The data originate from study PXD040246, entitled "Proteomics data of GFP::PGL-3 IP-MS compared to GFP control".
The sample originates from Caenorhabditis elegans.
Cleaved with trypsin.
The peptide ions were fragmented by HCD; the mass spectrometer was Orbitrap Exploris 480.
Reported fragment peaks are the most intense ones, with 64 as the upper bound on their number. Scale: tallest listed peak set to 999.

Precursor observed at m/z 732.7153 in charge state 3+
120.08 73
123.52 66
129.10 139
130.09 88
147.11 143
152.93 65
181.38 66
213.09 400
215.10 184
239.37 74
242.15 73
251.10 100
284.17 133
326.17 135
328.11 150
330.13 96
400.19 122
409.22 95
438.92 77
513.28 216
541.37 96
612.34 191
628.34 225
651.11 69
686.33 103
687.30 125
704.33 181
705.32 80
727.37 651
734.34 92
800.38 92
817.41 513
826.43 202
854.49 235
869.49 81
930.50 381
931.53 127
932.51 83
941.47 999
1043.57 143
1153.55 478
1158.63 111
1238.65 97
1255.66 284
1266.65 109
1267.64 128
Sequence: RQDIVDVDPDLLLQEYHK
Posterior probability: 99%
Runners-up: none in contention
Elemental formula: C97H154N26O32 | Calculated monoisotopic mass: 2195.1222 Da | Precursor mass error: +0.8 ppm | Matched intensity: 83% | Organism: Caenorhabditis elegans | Stretches of unproven order: R1-D3, Q14-Y16
Peak annotations: 941.47: b8 | 727.37: b6 | 817.41: y6 | 1153.55: b10 | 213.09: DP internal | 930.50: y7 | 1255.66: y10 | 628.34: y10++ | 513.28: b4 | 826.43: b7 | 612.34: b5 | 215.10: VD internal | 704.33: y5 | 328.11: DPD internal | 147.11: y1 | 1043.57: y8 | 129.10: y1-H2O | 326.17: PDL internal | 284.17: y2 | 1267.64: b11 isotope | 687.30: y5-NH3 | 400.19: b3 | 1158.63: y9 | 1266.65: b11 | 686.33: y5-H2O | 1238.65: y10-NH3 | 330.13: DVD internal | 409.22: y6++ | 800.38: y6-NH3 | 130.09: y1-NH3 | 242.15: LQ internal